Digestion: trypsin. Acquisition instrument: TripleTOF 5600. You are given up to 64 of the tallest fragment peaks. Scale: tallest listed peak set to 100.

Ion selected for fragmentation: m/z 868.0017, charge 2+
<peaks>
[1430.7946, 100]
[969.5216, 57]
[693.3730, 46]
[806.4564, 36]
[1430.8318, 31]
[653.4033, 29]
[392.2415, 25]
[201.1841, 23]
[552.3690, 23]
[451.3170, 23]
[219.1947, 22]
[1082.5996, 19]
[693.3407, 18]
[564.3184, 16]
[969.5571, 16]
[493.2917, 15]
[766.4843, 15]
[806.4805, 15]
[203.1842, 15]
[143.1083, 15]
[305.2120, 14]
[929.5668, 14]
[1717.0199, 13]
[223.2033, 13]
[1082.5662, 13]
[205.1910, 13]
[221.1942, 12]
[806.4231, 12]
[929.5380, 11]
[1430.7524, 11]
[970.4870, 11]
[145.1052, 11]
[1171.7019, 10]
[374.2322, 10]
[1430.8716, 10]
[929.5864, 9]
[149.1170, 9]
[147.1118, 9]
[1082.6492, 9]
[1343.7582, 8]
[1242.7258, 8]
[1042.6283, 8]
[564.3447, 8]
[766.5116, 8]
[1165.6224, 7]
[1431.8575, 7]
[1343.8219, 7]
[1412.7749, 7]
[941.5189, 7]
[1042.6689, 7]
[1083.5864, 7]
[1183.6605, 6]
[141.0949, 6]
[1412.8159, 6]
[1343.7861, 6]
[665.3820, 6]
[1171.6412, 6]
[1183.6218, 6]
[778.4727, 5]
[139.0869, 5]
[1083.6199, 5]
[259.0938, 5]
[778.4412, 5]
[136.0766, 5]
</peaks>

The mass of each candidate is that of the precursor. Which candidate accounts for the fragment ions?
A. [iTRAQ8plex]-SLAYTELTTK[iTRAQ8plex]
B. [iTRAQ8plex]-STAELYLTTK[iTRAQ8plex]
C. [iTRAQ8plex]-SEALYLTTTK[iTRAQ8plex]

[iTRAQ8plex]-STAELYLTTK[iTRAQ8plex], option B.

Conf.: 99%
Annotation:
136.0766,imm Y
305.2120,whole tag
392.2415,b1
451.3170,y1
493.2917,b2
552.3690,y2
564.3184,b3
653.4033,y3
665.3820,a4
693.3730,b4
766.4843,y4
806.4564,b5
929.5668,y5
941.5189,a6
969.5216,b6
1042.6283,y6
1082.5996,b7
1165.6224,b8-H2O
1171.7019,y7
1183.6605,b8
1242.7258,y8
1343.7861,y9